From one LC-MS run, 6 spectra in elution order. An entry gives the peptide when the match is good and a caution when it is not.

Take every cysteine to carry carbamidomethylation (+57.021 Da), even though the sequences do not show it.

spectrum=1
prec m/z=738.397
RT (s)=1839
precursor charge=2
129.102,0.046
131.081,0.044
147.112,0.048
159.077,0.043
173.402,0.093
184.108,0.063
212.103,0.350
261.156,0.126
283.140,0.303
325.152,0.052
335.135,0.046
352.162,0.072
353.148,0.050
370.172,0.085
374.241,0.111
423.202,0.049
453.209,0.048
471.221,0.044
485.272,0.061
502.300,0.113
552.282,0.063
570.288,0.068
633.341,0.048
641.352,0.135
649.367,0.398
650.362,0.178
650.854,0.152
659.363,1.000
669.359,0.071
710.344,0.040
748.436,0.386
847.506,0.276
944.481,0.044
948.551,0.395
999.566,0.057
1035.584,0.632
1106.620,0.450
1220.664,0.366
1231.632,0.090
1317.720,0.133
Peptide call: not identified

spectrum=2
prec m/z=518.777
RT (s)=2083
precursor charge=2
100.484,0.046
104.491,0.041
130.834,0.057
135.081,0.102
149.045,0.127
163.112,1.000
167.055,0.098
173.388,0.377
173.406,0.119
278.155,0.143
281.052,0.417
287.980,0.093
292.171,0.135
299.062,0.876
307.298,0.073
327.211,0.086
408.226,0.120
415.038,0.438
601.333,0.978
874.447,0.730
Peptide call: not identified

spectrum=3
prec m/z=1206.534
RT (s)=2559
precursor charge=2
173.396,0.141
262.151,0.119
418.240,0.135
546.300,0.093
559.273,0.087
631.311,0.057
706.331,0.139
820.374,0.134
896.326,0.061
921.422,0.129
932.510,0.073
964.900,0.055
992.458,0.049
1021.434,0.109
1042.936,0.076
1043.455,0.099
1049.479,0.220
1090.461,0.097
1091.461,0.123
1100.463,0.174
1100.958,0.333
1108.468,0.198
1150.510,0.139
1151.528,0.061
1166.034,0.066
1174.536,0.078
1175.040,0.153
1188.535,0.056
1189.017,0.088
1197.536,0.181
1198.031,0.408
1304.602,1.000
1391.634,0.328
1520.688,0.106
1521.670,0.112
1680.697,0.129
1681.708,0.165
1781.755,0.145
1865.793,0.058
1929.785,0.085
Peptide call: none found

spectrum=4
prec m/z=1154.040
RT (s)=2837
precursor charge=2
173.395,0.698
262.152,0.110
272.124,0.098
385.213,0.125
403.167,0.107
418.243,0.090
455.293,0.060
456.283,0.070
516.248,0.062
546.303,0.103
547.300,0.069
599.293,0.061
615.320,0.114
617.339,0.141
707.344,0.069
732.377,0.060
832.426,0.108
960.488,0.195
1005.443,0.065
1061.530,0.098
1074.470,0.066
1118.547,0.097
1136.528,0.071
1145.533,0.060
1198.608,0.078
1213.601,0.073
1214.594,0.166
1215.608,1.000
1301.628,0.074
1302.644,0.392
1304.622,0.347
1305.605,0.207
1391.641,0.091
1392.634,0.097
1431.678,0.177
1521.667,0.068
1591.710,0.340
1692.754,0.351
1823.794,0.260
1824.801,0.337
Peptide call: none found

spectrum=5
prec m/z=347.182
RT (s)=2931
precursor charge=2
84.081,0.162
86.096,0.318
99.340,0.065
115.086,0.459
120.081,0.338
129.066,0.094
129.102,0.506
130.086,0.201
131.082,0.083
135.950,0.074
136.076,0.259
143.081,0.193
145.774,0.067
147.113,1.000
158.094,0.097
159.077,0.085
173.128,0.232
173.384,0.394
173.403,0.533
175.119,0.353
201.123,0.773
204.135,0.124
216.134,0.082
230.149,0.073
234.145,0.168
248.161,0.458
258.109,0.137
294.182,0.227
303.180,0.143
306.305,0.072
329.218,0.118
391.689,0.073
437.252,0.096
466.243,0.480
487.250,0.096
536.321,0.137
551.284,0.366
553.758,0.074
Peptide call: AAGAEFK (0.30)
What each peak is: 147.113: y1+; 129.102: y1-H2O+; 115.086: a2+; 551.284: y5+; 120.081: imm. F; 294.182: y2+; 130.086: y1-NH3+; 143.081: b2+; 84.081: imm. K-NH3; 258.109: internal-GAE

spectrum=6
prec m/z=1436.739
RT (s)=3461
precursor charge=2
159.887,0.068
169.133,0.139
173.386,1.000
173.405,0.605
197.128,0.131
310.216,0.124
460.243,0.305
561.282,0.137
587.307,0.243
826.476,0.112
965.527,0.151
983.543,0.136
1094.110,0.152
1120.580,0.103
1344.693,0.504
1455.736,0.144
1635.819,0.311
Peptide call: no reliable match

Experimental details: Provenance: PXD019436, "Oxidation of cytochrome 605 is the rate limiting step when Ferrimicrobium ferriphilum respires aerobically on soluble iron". The sample comes from Ferrimicrobium acidiphilum DSM 19497. The sample: run type: fraction series; strain: DSM 19497; material: cells; fraction: basic reverse phase fraction 01. The proteins were cleaved with trypsin. Fragmentation by HCD; spectra measured on Orbitrap Fusion.